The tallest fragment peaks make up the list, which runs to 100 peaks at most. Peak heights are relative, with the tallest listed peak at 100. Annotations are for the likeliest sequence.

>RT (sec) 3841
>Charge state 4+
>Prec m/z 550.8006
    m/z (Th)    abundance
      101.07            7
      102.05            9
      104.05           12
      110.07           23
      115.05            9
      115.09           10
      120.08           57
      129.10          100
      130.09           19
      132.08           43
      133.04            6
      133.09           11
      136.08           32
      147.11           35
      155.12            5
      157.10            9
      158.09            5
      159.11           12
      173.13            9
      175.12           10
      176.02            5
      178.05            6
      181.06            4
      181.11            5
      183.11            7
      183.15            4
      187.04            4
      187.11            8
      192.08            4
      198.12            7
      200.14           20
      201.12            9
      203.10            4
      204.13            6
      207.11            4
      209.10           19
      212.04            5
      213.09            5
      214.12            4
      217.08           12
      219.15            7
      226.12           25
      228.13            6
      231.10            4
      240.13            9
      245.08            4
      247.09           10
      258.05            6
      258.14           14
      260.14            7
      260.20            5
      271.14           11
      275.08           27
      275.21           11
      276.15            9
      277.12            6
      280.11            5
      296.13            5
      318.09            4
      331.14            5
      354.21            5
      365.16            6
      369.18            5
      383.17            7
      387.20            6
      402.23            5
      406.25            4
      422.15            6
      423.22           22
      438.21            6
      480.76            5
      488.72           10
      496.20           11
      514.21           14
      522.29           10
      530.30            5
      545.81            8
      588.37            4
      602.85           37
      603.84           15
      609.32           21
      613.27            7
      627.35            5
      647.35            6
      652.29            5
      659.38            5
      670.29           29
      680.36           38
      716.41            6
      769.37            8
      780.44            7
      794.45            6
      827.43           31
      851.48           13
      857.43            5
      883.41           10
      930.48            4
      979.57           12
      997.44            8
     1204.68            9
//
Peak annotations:
147.11,y1
275.21,y2
406.25,y3
780.44,y7
851.48,y8
979.57,y9
1204.68,y11
602.85,y11^2
402.23,y11^3
659.38,y12^2
716.41,y13^2
794.45,y15^2
209.10,b2
296.13,b3
383.17,b4
514.21,b5
670.29,b7
769.37,b8
883.41,b9
129.10,y1-H2O
130.09,y1-NH3
365.16,b4-H2O
496.20,b5-H2O
652.29,b7-H2O
181.11,a2
271.14,internal GVN
354.21,internal PQK
101.07,immonium Q
104.05,immonium M
110.07,immonium H
120.08,immonium F
Likeliest peptide: AHSSMVGVNLPQKAGGFLMKK
Confidence in the match: firm
Could also be: nothing close
PTMs: none | Error: +3.5 ppm | Backbone bonds with an ion: 15 of 20 | Source protein: Phosphoglycerate kinase 1 (Pgk1, P09411) | Location: 172-192 | Taxon: Mus musculus | Measured neutral mass: 2199.173 Da | Residues the ladder does not order: A1-H2, P11-Q12, G15-L18

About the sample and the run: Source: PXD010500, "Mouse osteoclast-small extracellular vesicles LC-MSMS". The sample material stems from Mus musculus. Sample details: strain: RAW264.7; material: small extracellular vesicles from maturing osteoclasts; treatment: RANKL 100 ng/mL and M-CSF 10 ng/mL; medium: alpha-MEM with 10% FBS; extract: 100,000 g pellet, tryptic digest. Peptides were generated by digestion with trypsin. Source instrument: Q Exactive.